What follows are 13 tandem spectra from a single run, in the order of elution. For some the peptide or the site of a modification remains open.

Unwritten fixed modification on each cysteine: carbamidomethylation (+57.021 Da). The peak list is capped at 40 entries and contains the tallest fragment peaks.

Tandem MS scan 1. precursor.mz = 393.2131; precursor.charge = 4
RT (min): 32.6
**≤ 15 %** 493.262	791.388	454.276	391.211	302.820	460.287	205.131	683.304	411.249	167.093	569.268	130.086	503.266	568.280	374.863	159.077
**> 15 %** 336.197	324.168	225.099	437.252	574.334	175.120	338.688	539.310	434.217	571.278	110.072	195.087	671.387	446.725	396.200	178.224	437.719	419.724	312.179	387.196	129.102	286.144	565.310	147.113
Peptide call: SHVLQLTN[Deamidated]HQVHR, probability 0.99
Intensity explained: 49%
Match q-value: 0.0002
Peak labels: 175.120 = y1; 312.179 = y2; 411.249 = y3; 539.310 = y4; 338.688 = y5(2+); 791.388 = y6; 396.200 = y6(2+); 446.725 = y7(2+); 503.266 = y8(2+); 225.099 = b2; 324.168 = b3; 437.252 = b4; 565.310 = b5; 387.196 = b10(3+); 437.719 = y7-18(2+); 110.072 = immonium H

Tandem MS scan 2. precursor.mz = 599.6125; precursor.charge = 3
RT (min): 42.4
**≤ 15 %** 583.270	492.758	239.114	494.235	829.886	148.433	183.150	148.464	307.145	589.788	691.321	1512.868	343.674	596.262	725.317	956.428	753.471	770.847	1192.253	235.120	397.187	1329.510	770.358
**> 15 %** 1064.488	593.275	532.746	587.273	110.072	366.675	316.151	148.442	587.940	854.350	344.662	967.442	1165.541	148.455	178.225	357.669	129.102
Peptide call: HTSAPHTPLEENFCR selected as M+1, probability 0.99
Intensity explained: 64%
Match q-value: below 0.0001
Peak labels: 596.262 = y4; 854.350 = y6; 967.442 = y7; 1064.488 = y8; 532.746 = y8(2+); 1165.541 = y9; 583.270 = y9(2+); 829.886 = y14(2+); 239.114 = b2; 397.187 = b4; 494.235 = b5; 316.151 = b6(2+); 366.675 = b7(2+); 691.321 = y11-18(2+); 770.358 = y13-18(2+); 770.847 = y13-17(2+); 307.145 = b6-18(2+); 357.669 = b7-18(2+); 593.275 = prec-18(3+); 235.120 = internal PH; 110.072 = immonium H

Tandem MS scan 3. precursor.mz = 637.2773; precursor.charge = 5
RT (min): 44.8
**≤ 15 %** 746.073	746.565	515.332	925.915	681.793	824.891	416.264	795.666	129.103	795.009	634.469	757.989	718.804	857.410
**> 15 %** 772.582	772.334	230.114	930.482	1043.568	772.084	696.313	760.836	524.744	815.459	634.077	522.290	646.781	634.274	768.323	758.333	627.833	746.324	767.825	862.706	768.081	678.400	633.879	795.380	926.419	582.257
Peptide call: PSQFHGEQCNFSDKEVEDCVSNRPCR, probability 0.90
Intensity explained: 30%
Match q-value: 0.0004
Peak labels: 524.744 = y8(2+); 582.257 = y9(2+); 646.781 = y10(2+); 696.313 = y11(2+); 760.836 = y12(2+); 824.891 = y13(2+); 925.915 = y15(2+); 757.989 = y18(3+); 862.706 = y21(3+); 633.879 = prec-17(5+); 634.077 = prec-17(5+) 13C; 634.274 = prec-17(5+) 13C2; 634.469 = prec-17(5+) 13C3; 926.419 = y15(2+) 13C

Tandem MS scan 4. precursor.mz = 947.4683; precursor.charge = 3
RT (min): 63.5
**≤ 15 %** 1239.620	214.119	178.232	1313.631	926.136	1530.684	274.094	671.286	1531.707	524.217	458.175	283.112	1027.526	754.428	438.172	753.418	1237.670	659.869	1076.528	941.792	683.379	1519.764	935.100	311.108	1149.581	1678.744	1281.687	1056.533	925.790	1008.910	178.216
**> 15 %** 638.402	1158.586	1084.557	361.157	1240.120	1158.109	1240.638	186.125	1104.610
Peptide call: NVM[Oxidation]YFGGNSDASTIKENQIDPPVVAR selected as M+2, probability 0.90
Intensity explained: 58%
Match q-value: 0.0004
Peak labels: 638.402 = y6; 753.418 = y7; 1237.670 = y11; 683.379 = y12(2+); 1027.526 = y19(2+); 1084.557 = y21(2+); 1239.620 = y23(2+); 214.119 = b2; 361.157 = b3; 524.217 = b4; 671.286 = b5; 1149.581 = y22-17(2+); 186.125 = a2; 283.112 = internal M[Oxidation]Y-28; 311.108 = internal M[Oxidation]Y; 458.175 = internal M[Oxidation]YF; 754.428 = y7 13C; 1240.120 = y23(2+) 13C

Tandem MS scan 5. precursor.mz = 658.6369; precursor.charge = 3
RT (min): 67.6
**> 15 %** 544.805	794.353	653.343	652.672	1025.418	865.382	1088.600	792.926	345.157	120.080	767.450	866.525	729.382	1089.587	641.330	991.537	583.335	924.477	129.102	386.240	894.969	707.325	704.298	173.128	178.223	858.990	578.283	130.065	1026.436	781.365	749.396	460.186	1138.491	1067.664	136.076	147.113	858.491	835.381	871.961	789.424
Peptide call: EETFNTLLCASETGGSEK selected as M+1, probability 0.90
Intensity explained: 32%
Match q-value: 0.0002
Peak labels: 147.113 = y1; 578.283 = y6; 707.325 = y7; 794.353 = y8; 865.382 = y9; 1025.418 = y10; 1138.491 = y11; 835.381 = b7; 129.102 = y1-18; 345.157 = y7-18(2+); 704.298 = b6-18; 120.080 = immonium F

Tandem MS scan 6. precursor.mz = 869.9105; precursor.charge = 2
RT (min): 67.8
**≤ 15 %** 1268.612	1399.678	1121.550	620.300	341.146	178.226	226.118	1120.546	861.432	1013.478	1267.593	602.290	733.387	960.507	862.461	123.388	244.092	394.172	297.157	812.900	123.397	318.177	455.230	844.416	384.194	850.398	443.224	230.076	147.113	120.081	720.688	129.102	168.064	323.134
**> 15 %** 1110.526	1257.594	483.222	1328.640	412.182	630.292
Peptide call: GGDQ[Deamidated]LFCVQIGSSANGK, probability 0.85
Intensity explained: 15%
Peak labels: 147.113 = y1; 318.177 = y3; 620.300 = y7; 733.387 = y8; 861.432 = y9; 960.507 = y10; 1120.546 = y11; 1267.593 = y12; 812.900 = y15(2+); 230.076 = b3; 129.102 = y1-18; 602.290 = y7-18; 844.416 = y9-17; 120.081 = immonium F

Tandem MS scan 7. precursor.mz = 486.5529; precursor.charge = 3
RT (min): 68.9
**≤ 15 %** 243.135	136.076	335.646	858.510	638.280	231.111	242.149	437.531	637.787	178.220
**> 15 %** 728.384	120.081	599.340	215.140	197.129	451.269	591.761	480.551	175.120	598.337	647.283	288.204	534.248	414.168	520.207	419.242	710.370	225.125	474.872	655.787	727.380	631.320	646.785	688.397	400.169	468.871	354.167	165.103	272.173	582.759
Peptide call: FQDGVLEPDFPR + a calcium ion in place of two protons (+37.947 Da) (site open), probability 0.90
Peak labels: 175.120 = y1; 272.173 = y2; 419.242 = y3; 631.320 = y5; 534.248 = y9(2+); 591.761 = y10(2+); 655.787 = y11(2+); 437.531 = y11(3+); 582.759 = y10-18(2+); 646.785 = y11-18(2+); 647.283 = y11-17(2+); 480.551 = prec-18(3+); 120.081 = immonium F

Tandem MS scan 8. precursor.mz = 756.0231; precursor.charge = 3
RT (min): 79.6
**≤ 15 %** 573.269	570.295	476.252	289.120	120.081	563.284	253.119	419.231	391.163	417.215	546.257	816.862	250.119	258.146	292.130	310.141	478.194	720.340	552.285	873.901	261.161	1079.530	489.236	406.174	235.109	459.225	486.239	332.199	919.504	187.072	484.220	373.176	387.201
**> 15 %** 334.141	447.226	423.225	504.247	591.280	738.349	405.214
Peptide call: NYQLLFDYMNSHSQYNVK selected as M+2, probability 0.50
Peak labels: 816.862 = y13(2+); 406.174 = b3; 250.119 = a2; 120.081 = immonium F

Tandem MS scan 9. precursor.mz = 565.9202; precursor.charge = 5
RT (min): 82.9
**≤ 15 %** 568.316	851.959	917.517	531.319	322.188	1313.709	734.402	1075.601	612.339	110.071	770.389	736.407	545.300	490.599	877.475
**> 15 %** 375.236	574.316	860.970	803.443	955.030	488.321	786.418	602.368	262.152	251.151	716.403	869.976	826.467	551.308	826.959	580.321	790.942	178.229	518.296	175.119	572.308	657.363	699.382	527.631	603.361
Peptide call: LHALAAHTFLHTPGLASLGLSNNLLSR selected as M+1, probability 0.99
Intensity explained: 75%
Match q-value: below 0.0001
Peak labels: 175.119 = y1; 262.152 = y2; 375.236 = y3; 488.321 = y4; 602.368 = y5; 716.403 = y6; 803.443 = y7; 251.151 = b2; 322.188 = b3; 1075.601 = b10; 1313.709 = b12; 657.363 = b12(2+); 734.402 = b14(2+); 790.942 = b15(2+); 527.631 = b15(3+); 826.467 = b16(2+); 551.308 = b16(3+); 869.976 = b17(2+); 580.321 = b17(3+); 955.030 = b19(2+); 699.382 = y6-17; 786.418 = y7-17; 860.970 = b17-18(2+); 917.517 = b18-18(2+); 110.071 = immonium H

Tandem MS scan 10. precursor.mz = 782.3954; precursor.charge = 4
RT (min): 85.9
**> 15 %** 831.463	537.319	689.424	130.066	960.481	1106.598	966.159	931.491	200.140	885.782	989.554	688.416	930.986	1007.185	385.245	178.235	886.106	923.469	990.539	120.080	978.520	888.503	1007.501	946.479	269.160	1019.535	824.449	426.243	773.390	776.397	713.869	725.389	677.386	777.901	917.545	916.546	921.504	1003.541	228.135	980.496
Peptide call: STTCQQQM[Oxidation]QELLPAKDIEALFVSESKK selected as M+1, probability 0.55
Peak labels: 677.386 = y6; 824.449 = y7; 831.463 = y15(2+); 777.901 = prec-17(4+); 120.080 = immonium F

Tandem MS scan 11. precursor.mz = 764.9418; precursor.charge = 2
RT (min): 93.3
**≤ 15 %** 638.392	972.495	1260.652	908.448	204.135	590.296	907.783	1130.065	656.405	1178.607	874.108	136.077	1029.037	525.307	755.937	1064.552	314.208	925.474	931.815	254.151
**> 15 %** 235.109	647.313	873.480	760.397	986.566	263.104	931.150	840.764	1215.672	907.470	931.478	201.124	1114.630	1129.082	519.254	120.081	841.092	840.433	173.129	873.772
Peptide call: SLLTQILLGAGGETR, probability 0.99
Intensity explained: 46%
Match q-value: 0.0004
Peak labels: 519.254 = y5; 590.296 = y6; 647.313 = y7; 760.397 = y8; 873.480 = y9; 986.566 = y10; 1114.630 = y11; 1215.672 = y12; 201.124 = b2; 314.208 = b3; 656.405 = b6; 525.307 = b5-18; 638.392 = b6-18; 173.129 = a2; 755.937 = prec-18(2+)

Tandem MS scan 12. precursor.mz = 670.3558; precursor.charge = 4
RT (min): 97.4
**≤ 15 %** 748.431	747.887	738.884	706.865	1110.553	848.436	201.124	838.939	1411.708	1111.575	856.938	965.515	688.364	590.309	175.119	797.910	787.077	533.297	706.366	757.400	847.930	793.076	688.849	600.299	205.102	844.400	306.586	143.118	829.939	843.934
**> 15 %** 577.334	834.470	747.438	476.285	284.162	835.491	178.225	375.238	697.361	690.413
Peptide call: LSTPTYGDLNHLVSLTMSGITTSLR selected as M+1, probability 0.90
Intensity explained: 69%
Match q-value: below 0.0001
Peak labels: 175.119 = y1; 375.238 = y3; 476.285 = y4; 577.334 = y5; 690.413 = y6; 747.438 = y7; 834.470 = y8; 965.515 = y9; 201.124 = b2; 600.299 = b11(2+); 1411.708 = b13; 706.366 = b13(2+); 856.938 = b16(2+); 284.162 = b3-18; 697.361 = b13-18(2+); 797.910 = b15-17(2+); 847.930 = b16-18(2+); 848.436 = b16-17(2+); 706.865 = b13(2+) 13C

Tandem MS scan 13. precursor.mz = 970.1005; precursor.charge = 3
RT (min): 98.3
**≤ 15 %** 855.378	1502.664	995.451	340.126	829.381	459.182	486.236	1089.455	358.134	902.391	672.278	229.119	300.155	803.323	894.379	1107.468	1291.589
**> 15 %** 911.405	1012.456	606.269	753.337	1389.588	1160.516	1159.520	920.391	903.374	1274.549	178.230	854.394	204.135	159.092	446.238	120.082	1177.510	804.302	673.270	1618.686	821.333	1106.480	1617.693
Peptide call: ENNFGGAMVWAIDLDDFTGTFCNQGK selected as M+1, probability 0.99
Intensity explained: 89%
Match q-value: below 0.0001
Peak labels: 204.135 = y2; 446.238 = y4; 606.269 = y5; 753.337 = y6; 854.394 = y7; 911.405 = y8; 1012.456 = y9; 1159.520 = y10; 1274.549 = y11; 1389.588 = y12; 1502.664 = y13; 1617.693 = y14; 358.134 = b3; 821.333 = b8; 920.391 = b9; 1106.480 = b10; 1177.510 = b11; 894.379 = y8-17; 340.126 = b3-18; 672.278 = b7-18; 673.270 = b7-17; 803.323 = b8-18; 804.302 = b8-17; 902.391 = b9-18; 903.374 = b9-17; 1089.455 = b10-17; 229.119 = internal ID; 300.155 = internal AID; 486.236 = internal WAID; 120.082 = immonium F; 159.092 = immonium W; 1160.516 = y10 13C; 1618.686 = y14 13C

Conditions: Digestion enzyme: trypsin. Data were collected with HCD fragmentation on Orbitrap Fusion Lumos.